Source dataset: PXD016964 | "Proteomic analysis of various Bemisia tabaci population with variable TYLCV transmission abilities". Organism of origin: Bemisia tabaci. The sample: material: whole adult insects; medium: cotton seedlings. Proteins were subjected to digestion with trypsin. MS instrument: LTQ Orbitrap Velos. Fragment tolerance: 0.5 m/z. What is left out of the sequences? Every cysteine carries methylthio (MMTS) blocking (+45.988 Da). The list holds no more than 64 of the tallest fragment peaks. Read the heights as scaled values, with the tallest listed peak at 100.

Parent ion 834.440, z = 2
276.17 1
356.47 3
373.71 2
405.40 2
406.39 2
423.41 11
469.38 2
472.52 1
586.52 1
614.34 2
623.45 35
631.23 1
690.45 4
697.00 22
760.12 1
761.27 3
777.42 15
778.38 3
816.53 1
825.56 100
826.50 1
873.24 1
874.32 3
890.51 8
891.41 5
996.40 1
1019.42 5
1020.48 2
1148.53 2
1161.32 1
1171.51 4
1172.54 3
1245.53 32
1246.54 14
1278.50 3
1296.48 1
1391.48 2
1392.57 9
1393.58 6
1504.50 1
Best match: QFFPEEISSMVLIK
P(correct): 99%
Modified residues: none | Calculated mass: 1666.8640 Da | Explained intensity: 87% | Bond coverage: 6 of 13 | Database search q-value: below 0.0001 | Protein's organism: Bemisia tabaci
Marked peaks: {"b3-H2O": 405.40, "b3": 423.41, "y11-H2O^2": 614.34, "y11^2": 623.45, "y6": 690.45, "y12^2": 697.00, "b6-NH3": 761.27, "y7": 777.42, "parent-H2O^2": 825.56, "b7-NH3": 874.32, "y8": 890.51, "y9": 1019.42, "y9+i": 1020.48, "y11": 1245.53, "y11+i": 1246.54, "b11-NH3": 1278.50, "y12": 1392.57, "y12+i": 1393.58}